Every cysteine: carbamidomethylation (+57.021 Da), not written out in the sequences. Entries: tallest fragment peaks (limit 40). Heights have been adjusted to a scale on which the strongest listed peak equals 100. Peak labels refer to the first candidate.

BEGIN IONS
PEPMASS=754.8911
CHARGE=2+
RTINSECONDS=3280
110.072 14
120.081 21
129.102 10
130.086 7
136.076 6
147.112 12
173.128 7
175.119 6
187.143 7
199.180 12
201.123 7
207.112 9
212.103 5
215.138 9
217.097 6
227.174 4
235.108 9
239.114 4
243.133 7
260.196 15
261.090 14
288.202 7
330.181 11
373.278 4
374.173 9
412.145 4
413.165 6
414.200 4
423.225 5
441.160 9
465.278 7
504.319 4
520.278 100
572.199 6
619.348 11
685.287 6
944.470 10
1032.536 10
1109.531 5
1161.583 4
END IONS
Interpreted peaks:
y_1 +K	147.112
y_2 +L	260.196
y_3 +M[Dioxidation]	423.225
y_4 +P	520.278
y_5 +V	619.348
y_10	1032.536
y_11 +E	1161.583
b_2 +FS	235.108
y_1-H2O	129.102
y_1-NH3	130.086
b_2-H2O	217.097
b_3-H2O	330.181
a_2	207.112
internal SL-CO	173.128
internal SL	201.123
internal LE-CO	215.138
internal LE	243.133
internal PM[Dioxidation]	261.090
internal PM[Dioxidation]L	374.173
immonium F	120.081
Best match: FSLEGGDALVPM[Dioxidation]LK, probability 0.90
Formula: C67H109N15O22S
Calculated monoisotopic mass: 1507.7592 Da
Error: +5.6 ppm
Share of listed intensity explained: 68%
Backbone bonds with an ion: 8 of 13
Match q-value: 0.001

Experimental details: Digestion: trypsin. The fragmentation method was HCD, and the measurements were made on Q Exactive.